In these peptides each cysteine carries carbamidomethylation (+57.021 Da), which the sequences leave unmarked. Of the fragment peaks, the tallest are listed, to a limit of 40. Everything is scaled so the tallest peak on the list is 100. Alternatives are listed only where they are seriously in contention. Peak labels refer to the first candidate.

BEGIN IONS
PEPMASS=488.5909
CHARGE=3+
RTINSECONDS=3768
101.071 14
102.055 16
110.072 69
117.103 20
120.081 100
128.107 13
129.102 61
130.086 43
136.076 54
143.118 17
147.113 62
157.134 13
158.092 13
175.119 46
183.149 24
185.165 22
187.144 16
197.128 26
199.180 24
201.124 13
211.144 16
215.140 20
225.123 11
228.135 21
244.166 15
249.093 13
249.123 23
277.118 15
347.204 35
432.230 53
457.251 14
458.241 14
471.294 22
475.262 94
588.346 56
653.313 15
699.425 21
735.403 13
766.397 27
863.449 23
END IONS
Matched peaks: y1 +R = 175.119 | y3 +TA = 347.204 | y4 +Q = 475.262 | y5 +I = 588.346 | b2 +TM(+15.99) = 249.093 | y1-NH3 = 158.092 | y4-H2O = 457.251 | y4-NH3 = 458.241 | internal GGL = 228.135 | imm Q = 101.071 | imm E = 102.055
Proposed peptides:
- TM(+15.99)LESAGGLIQTAR 90%
Mods: oxidation on M2
Chemical formula: C60H106N18O22S
Precursor mass error: +4.0 ppm
Share of listed intensity explained: 28%
Bond coverage: 5 of 13
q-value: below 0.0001
Taxon: Homo sapiens
Order taken from the database: T1-M2, L3-L9, T12-A13

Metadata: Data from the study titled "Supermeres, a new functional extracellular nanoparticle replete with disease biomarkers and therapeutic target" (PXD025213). Species sampled: Homo sapiens. Extracellular nanoparticles (small extracellular vesicles, non-vesicular fractions, exomeres and supermeres) were isolated from DiFi colorectal cancer cells by sequential ultracentrifugation and iodixanol gradients. Their proteomes were compared by LC-MS/MS to define the protein content of supermeres. The proteins underwent trypsin digestion. Peptides were fragmented with HCD and the spectra were recorded on Q Exactive Plus.